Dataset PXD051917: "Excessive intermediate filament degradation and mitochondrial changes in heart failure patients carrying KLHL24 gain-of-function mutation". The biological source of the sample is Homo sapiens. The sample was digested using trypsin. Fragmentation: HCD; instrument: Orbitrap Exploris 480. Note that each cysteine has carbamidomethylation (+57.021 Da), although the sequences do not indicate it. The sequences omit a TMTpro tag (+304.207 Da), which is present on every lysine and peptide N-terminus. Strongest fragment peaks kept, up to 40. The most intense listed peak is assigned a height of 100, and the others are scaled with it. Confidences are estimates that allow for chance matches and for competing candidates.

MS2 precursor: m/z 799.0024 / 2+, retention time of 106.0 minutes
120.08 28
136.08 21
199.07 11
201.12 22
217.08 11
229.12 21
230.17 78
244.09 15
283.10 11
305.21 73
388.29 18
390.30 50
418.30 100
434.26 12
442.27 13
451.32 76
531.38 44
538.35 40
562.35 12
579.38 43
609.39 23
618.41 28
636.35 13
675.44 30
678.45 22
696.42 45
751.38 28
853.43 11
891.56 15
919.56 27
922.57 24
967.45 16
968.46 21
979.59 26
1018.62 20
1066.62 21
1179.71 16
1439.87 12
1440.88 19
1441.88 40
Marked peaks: 451.32 [y1+ +K] | 579.38 [y2+ +Q] | 678.45 [y3+ +V] | 922.57 [y5+ +PF] | 979.59 [y6+ +G] | 1066.62 [y7+ +S] | 1179.71 [y8+ +L] | 418.30 [b1+ +I] | 531.38 [b2+ +L] | 618.41 [b3+ +S] | 675.44 [b4+ +G] | 919.56 [b6+ +PF] | 1018.62 [b7+ +V] | 562.35 [y2-NH3+] | 390.30 [a1+] | 891.56 [a6+] | 201.12 [LS internal] | 120.08 [imm(F)] | 305.21 [whole tag]
Best match: ILSGPFVQK (prob. 0.99)
Mods: only the fixed ones | Molecular formula: C63[13C]14H127N13[15N]4O18 | Calculated mass: 1595.9896 Da | Mass error: +0.4 ppm | Explained intensity: 59% | Bonds covered: 7 of 8 | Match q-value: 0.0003 | Species: Homo sapiens | Precursor neutral mass: 1595.990 Da | Stretches of unproven order: P5-F6